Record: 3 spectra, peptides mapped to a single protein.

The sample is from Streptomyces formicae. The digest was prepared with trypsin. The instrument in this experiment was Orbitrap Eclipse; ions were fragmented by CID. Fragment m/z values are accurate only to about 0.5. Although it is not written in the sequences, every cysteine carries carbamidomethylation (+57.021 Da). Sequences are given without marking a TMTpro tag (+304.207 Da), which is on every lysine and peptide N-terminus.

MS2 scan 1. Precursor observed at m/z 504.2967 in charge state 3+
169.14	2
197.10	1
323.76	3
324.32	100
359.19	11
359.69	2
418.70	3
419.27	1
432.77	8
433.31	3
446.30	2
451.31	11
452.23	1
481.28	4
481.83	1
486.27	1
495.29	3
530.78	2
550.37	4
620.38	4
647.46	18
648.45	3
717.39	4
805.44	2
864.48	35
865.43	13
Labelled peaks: [(324.32, "y3++"), (359.19, "b4++"), (432.77, "b5++"), (433.31, "y1-H2O"), (446.30, "y5++"), (451.31, "y1"), (452.23, "y1 isotope"), (481.28, "b6++"), (550.37, "y2"), (620.38, "b3"), (647.46, "y3"), (648.45, "y3 isotope"), (717.39, "b4"), (864.48, "b5"), (865.43, "b5 isotope")]
Leading candidate: EADPFPVK, confident

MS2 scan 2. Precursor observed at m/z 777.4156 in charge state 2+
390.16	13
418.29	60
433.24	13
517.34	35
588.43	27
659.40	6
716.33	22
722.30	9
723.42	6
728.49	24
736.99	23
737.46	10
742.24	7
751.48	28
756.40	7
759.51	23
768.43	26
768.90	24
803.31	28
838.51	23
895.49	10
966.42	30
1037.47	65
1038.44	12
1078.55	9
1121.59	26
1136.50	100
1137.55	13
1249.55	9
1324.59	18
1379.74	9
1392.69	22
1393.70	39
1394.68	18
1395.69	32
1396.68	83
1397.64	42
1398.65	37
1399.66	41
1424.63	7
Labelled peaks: [(390.16, "a1"), (418.29, "b1"), (433.24, "y4"), (517.34, "b2"), (588.43, "b3"), (659.40, "y6"), (716.33, "y7"), (751.48, "b4"), (768.43, "p-H2O++"), (803.31, "y8"), (838.51, "b5"), (895.49, "b6"), (966.42, "y9"), (1037.47, "y10"), (1038.44, "y10 isotope"), (1121.59, "b8"), (1136.50, "y11"), (1137.55, "y11 isotope"), (1379.74, "b11")]
Leading candidate: LVAYSGPENGSR, confident

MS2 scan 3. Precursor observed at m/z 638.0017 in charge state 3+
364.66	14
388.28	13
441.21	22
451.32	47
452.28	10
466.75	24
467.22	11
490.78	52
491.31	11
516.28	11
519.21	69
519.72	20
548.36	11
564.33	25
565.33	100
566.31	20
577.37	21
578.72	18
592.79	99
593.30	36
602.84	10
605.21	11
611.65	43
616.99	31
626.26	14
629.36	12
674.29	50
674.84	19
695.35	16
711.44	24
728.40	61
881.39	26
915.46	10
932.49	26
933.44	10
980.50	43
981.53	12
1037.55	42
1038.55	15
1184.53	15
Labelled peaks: [(364.66, "y3++"), (441.21, "b4++"), (451.32, "y1"), (466.75, "y5++"), (490.78, "b5++"), (516.28, "y6++"), (519.21, "b6++"), (548.36, "y2-NH3 or b2-H2O"), (565.33, "y2"), (592.79, "b7++"), (674.29, "b8++ or y8++"), (695.35, "b3"), (711.44, "y3-NH3"), (728.40, "y3"), (881.39, "b4"), (915.46, "y5-NH3"), (932.49, "y5"), (933.44, "y5 isotope"), (980.50, "b5"), (981.53, "b5 isotope"), (1037.55, "b6"), (1038.55, "b6 isotope"), (1184.53, "b7")]
Leading candidate: M(+15.99)NEWVGFYNK, confident

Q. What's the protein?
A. 4-hydroxyphenylpyruvate dioxygenase (KY5_3070c, A0A291Q949).

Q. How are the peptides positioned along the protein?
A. EADPFPVK (17-24), LVAYSGPENGSR (51-62), MNEWVGFYNK (200-209).

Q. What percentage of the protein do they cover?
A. The sequence coverage is 30 of 384 residues, equal to 8%.